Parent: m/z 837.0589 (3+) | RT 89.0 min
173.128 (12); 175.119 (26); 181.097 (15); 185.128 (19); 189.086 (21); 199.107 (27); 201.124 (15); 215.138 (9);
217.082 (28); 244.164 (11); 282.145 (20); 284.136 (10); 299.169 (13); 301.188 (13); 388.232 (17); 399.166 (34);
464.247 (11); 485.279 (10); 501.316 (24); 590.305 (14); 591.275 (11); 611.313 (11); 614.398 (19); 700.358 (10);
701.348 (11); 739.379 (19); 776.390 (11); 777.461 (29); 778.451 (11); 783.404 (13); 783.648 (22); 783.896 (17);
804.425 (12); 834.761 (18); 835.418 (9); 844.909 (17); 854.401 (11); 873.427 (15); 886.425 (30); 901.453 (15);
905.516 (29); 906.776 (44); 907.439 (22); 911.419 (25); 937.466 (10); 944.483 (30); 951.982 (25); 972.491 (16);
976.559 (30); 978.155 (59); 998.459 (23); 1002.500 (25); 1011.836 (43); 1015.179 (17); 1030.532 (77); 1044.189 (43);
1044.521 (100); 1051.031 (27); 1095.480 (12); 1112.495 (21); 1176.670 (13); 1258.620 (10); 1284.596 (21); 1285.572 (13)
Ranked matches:
#1 [Gln->pyro-Glu]-QALKEFGEPWDLNSGDGAFYGPK 0.99
Modifications: cyclisation to pyroglutamate on the N-terminus
Mass error: -1.9 ppm
Backbone bonds with an ion: 12 of 22
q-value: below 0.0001
Measured neutral mass: 2508.155 Da
Order taken from the database: Q1-F6, G7-E8, P9-D11, G17-A18, P22-K23
Interpreted peaks:
* 244.164 = y2 +PK
* 301.188 = y3 +G
* 464.247 = y4 +Y
* 611.313 = y5 +F
* 739.379 = y7 +GA
* 854.401 = y8 +D
* 911.419 = y9 +G
* 998.459 = y10 +S
* 1112.495 = y11 +N
* 700.358 = b6
* 886.425 = b8 +GE
* 1284.596 = b11 +PWD
* 1095.480 = y11-NH3

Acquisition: Taxon: Homo sapiens. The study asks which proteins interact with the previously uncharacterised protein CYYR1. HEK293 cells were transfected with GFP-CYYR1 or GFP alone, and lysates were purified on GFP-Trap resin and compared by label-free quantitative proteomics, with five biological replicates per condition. Experimental condition: strain: HEK293; material: cell lysate; extract: GFP-Trap affinity pull-down. Enzyme used for proteolysis: trypsin. Instrument: Q Exactive HF-X (fragmentation by HCD).